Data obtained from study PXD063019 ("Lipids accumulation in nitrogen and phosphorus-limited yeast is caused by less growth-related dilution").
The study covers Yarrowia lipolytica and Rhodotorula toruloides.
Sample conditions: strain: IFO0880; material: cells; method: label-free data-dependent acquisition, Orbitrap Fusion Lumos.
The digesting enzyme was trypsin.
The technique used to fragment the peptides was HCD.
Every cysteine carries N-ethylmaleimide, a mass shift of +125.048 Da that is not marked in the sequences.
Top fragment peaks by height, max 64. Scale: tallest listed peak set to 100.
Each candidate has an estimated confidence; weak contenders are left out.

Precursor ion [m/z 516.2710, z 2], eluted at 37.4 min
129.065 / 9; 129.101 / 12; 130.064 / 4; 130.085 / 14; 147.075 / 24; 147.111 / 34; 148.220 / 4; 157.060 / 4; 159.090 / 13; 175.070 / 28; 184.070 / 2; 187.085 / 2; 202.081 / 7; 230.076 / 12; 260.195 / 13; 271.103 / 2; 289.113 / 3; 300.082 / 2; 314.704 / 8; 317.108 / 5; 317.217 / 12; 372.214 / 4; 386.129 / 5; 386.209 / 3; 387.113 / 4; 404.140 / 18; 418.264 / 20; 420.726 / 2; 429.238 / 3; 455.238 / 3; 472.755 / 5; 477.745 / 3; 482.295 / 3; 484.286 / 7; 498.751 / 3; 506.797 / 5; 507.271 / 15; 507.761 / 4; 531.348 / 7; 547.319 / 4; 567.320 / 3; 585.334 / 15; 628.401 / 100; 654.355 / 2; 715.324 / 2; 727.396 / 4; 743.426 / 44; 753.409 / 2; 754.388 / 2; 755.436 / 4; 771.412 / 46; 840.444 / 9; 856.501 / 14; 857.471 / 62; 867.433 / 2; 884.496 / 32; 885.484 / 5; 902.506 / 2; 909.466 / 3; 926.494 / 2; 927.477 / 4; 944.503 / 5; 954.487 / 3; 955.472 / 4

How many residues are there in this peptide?
Residue count: 10.

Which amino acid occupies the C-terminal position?
It is lysine (K).

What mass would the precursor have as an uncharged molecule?
In daltons, 1030.527, from (m/z − 1.00728) × 2.

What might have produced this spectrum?
- SSNDPITGLK [99%]

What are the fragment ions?
y1-H2O+ (129.101) | y1-NH3+ (130.085) | a2+ (147.075) | y1+ (147.111) | b2-H2O+ (157.060) | b2+ (175.070) | internal SN-H2O (184.070) | internal SN (202.081) | internal ND (230.076) | y2+ (260.195) | b3-H2O+ (271.103) | b3+ (289.113) | y6++ (314.704) | internal SND (317.108) | y3+ (317.217) | y7++ (372.214) | b4-H2O+ (386.129) | b4-NH3+ (387.113) | b4+ (404.140) | y4+ (418.264) | y8-NH3++ (420.726) | y8++ (429.238) | y9++ (472.755) | internal PITGL (482.295) | p-NH3++ (507.761) | y5+ (531.348) | y6+ (628.401) | b7+ (715.324) | y7+ (743.426) | y8-NH3+ (840.444) | y8+ (857.471) | y9-H2O+ (926.494) | y9-NH3+ (927.477) | y9+ (944.503)

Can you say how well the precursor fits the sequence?
The computed m/z is 516.2720; the error is therefore -2.0 ppm.

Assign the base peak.
m/z 628.401 is identified as y6+, representing the last 6 residues (PITGLK), charge 1+.